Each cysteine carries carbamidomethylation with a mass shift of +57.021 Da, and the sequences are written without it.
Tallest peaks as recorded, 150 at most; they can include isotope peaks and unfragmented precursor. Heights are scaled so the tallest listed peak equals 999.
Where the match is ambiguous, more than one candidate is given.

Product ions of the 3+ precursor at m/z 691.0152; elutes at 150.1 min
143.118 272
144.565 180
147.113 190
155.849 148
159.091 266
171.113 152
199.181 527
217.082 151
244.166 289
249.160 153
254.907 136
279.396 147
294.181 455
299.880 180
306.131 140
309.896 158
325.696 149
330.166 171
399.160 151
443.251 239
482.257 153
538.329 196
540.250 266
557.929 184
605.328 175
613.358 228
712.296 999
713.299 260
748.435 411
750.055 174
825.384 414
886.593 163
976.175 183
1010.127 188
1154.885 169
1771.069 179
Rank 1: LLTDILGIEDYLGDMDFK
Estimated confidence: 90%
PTMs: none
Elemental formula: C94H147N19O31S
Calculated monoisotopic mass: 2070.0231 Da
Mass error: +0.3 ppm
Bonds covered: 6 of 17
Observed mass: 2070.024 Da
Fragment annotation: y1 147.113 | a2 199.181 | y2 294.181 | int(LTD) 330.166 | b4 443.251 | b5-H2O 538.329 | y4 540.250 | y6 712.296 | y6 13C 713.299 | y7 825.384

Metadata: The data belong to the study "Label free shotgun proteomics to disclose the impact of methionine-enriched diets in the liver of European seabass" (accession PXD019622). Sample origin: Dicentrarchus labrax. Conditions of this sample: material: liver; time: 85 days of feeding. Protease for the digest: trypsin. Instrument used: Q Exactive.